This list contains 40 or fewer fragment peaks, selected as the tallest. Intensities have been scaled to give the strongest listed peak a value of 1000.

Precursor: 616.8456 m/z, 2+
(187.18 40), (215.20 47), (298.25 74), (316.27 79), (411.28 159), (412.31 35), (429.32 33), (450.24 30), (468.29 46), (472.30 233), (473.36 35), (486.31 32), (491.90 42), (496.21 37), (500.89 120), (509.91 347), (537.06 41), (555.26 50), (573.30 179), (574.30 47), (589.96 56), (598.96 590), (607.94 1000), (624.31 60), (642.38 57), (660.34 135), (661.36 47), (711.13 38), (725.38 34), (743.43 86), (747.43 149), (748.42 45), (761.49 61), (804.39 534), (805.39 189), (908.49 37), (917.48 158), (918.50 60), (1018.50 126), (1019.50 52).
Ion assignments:
607.94 p-H2O^2+
804.39 y8
509.91 y10^2+
472.30 y4
805.39 y8 M+1
573.30 y5 or b6
411.28 b4-H2O
917.48 y9
747.43 y7
660.34 y6 or b7
1018.50 y10
500.89 y10-H2O^2+
743.43 b8-H2O
316.27 b3
298.25 b3-H2O
761.49 b8
918.50 y9 M+1
1019.50 y10 M+1
215.20 b2
468.29 b5-H2O
748.42 y7 M+1
187.18 a2
473.36 y4 M+1
412.31 b4-H2O M+1
429.32 b4
486.31 b5
450.24 y9-H2O^2+
ID: TLTIGSSTPSIR [near certain]
Molecular formula: C52H93N15O19 | Calculated mass: 1231.6772 Da | Mass error: -0.5 ppm | Share of listed intensity explained: 78% | Bond coverage: 5 of 11 | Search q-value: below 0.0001 | Measured neutral mass: 1231.677 Da

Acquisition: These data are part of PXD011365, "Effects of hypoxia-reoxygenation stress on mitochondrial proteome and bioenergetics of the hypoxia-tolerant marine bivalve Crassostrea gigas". Organism of origin: Magallana gigas. Conditions of this sample: material: gill mitochondria; extract: phosphoprotein-enriched mitochondrial proteins. Protein digestion was performed with trypsin. Fragments were measured at unit resolution, so match them within 0.5 m/z.